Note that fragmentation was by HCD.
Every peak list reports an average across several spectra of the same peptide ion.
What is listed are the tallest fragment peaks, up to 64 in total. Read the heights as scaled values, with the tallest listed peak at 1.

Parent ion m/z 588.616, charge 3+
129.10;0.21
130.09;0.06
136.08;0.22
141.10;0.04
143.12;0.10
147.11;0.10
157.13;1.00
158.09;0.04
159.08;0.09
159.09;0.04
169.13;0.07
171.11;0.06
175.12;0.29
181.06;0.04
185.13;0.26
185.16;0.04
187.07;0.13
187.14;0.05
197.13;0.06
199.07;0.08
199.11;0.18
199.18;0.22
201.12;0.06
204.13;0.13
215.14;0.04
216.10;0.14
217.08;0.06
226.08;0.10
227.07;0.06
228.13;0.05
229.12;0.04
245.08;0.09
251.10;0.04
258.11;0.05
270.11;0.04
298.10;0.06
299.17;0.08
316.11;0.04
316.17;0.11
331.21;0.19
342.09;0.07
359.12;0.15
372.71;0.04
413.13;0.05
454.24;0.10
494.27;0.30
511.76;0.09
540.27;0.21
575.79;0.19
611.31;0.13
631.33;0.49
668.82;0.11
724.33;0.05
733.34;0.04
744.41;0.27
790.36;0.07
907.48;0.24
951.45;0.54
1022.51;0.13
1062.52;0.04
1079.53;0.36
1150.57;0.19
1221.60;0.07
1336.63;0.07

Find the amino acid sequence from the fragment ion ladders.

Precursor at m/z 588.616 and 3+, hence neutral mass 1762.826 Da.

y ions: C-terminus first, starting mass water plus a proton (19.018):
y1 175.12: +156.10 = R
y(n) 331.21: +156.09 = possibly R, or G + V (order not shown)
y(n) 494.27: +163.06 = Y
y(n) 631.33: +137.06 = H
y(n) 744.41: +113.08 = L/I
y(n) 907.48: +163.07 = Y
y(n) 1022.51: +115.03 = maybe D
y(n) 1079.53: +57.02 = G
y(n) 1150.57: +71.04 = A
y(n) 1221.60: +71.03 = A
y(n) 1336.63: +115.03 = D
Subtracting the last y ion from MH+: 427.20 = a stretch that the mass alone does not identify

b series read N-terminus first; origin at a proton (1.007):
b2 185.13: +184.12 = possibly A + L/I (order not shown)
b3 299.17: +114.04 = N

b 299.17 plus y 1336.63 differs from the neutral mass plus two protons by 129.04 = E

Result: <gap 184.12>NEDAAG<gap 115.03>YLHY<gap 156.09>R, incomplete where a mass is shown. Mass does not tell L from I, so L stands for either.

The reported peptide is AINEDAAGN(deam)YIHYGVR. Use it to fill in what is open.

- AI: calculated 184.121, observed 184.12
- N(deam): calculated 115.027, observed 115.03
- GV: calculated 156.090, observed 156.09
Total: 1762.827 Da calculated, 1762.826 Da from the precursor.

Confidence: very high
Fragment annotation: Imm-Y at 136.08, a2 at 157.13, y1-NH3 at 158.09, int. DA-CO at 159.08, y1 at 175.12, b2 at 185.13, int. DA at 187.07, int. ED-CO at 217.08, int. ED-H2O at 227.07, int. IN at 228.13, int. ED at 245.08, int. DAA at 258.11, int. EDA-H2O at 298.10, b3 at 299.17, int. EDA at 316.11, y5²⁺ at 316.17, y3 at 331.21, int. NED at 359.12, y6²⁺ at 372.71, y7²⁺ at 454.24, y4 at 494.27, y8²⁺ at 511.76, y9²⁺ at 540.27, y10²⁺ at 575.79, y11²⁺ at 611.31, y5 at 631.33, y12²⁺ at 668.82, y13²⁺ at 733.34, y6 at 744.41, y14²⁺ at 790.36, y7 at 907.48, y8 at 1022.51, y9 at 1079.53, y10 at 1150.57, y11 at 1221.60, y12 at 1336.63